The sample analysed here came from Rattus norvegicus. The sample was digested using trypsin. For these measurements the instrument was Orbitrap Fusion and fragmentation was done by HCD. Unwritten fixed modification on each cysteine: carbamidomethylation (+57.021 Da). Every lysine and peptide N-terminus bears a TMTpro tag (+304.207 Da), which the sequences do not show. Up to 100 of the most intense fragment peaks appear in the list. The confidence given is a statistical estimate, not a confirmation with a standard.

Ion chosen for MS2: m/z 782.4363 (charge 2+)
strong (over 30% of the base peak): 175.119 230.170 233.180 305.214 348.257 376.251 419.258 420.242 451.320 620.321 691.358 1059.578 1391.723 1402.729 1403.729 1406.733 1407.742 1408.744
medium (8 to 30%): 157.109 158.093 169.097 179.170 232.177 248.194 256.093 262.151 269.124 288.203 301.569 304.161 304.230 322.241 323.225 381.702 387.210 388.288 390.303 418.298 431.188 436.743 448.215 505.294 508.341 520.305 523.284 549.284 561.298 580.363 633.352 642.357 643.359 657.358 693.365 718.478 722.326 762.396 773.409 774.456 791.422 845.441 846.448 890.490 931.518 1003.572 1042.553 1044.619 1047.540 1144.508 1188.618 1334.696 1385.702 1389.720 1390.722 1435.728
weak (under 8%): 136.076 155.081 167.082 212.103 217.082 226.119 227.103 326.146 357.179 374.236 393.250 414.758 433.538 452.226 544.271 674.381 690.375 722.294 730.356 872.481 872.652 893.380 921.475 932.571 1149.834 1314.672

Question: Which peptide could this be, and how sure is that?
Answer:
- AEQGTVLIGSER (almost certain)

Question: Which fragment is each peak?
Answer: 175.12 -> y1, 304.16 -> y2, 448.22 -> y4, 561.30 -> y5, 674.38 -> y6, 931.52 -> y9, 1059.58 -> y10, 1188.62 -> y11, 376.25 -> b1, 505.29 -> b2, 633.35 -> b3, 690.38 -> b4, 791.42 -> b5, 890.49 -> b6, 1003.57 -> b7, 157.11 -> y1-H2O, 158.09 -> y1-NH3, 431.19 -> y4-NH3, 544.27 -> y5-NH3, 657.36 -> y6-NH3, 1042.55 -> y10-NH3, 773.41 -> b5-H2O, 872.48 -> b6-H2O, 348.26 -> a1, 305.21 -> whole tag